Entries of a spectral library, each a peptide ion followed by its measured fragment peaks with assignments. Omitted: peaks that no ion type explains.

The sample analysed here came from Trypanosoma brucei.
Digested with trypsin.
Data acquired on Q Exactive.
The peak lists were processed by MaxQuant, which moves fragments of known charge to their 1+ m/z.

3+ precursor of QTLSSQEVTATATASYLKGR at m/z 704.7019
101.072;384 "a1"
102.055;117 "immonium E"
136.076;363 "immonium Y"
145.097;133 "int. TA-28"
173.092;237 "int. TA"
173.128;146 "int. LS-28"
175.119;236 "y1"
201.124;231 "int. LS"
202.119;141 "a2"
212.103;208 "b2-18"
216.098;233 "int. SQ"
230.114;240 "b2"
232.141;222 "y2"
258.109;114 "int. QE"
325.188;171 "b3-18"
326.170;138 "b3-17"
345.142;210 "int. SQE"
360.236;141 "y3"
413.203;129 "b4-17"
448.251;234 "y8^2"
473.319;158 "y4"
636.381;162 "y5"
698.695;124 "parent-18^3"
723.415;408 "y6"
756.354;191 "b7-18"
794.453;417 "y7"
855.412;237 "b8-18"
895.498;736 "y8"
956.472;345 "b9-18"
966.540;555 "y9"
1067.585;967 "y10"
1138.630;342 "y11"
1239.670;999 "y12"
1338.728;171 "y13"
1467.775;204 "y14"
1577.826;139 "y15-18"
1682.879;659 "y16"
1769.901;465 "y17"
How sure: 0.99